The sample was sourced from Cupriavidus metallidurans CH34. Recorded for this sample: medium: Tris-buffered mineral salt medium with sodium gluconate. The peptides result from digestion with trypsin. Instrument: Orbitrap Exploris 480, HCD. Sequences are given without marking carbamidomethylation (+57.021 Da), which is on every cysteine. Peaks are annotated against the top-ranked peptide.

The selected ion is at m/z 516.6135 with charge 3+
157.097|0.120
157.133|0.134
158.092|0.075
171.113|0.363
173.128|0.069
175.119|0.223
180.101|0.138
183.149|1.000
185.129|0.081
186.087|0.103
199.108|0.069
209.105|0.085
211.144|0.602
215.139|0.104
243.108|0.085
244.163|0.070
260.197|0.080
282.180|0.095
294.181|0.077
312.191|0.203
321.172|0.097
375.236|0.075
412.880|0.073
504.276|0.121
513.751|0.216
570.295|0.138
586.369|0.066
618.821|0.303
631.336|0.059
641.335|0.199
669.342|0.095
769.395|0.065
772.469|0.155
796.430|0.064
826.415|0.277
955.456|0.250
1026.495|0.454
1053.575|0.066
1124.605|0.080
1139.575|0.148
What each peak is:
175.119 y1 +R
375.236 y3 +TV
504.276 y4 +E
641.335 y5 +H
321.172 y5++
769.395 y6 +Q
826.415 y7 +G
955.456 y8 +E
1026.495 y9 +A
513.751 y9++
1139.575 y10 +L
570.295 y10++
618.821 y11++ +P
412.880 y11+++
669.342 y12++ +T
211.144 b2 +PL
312.191 b3 +T
158.092 y1-NH3
294.181 b3-H2O
183.149 a2
157.133 int(LA-CO)
171.113 int(TP-CO)
185.129 int(LA)
186.087 int(GQ)
199.108 int(TP)
215.139 int(LT)
282.180 int(PLA)
Call: PLTPLAEGQHETVR - 90%
Mods: none
Molecular formula: C67H110N20O22
Calculated monoisotopic mass: 1546.8104 Da
Matched intensity: 83%
From protein: 4-hydroxy-tetrahydrodipicolinate synthase (dapA, Q1LPH2)
Residues: 271-284
Peptide ends: one end was not made by the enzyme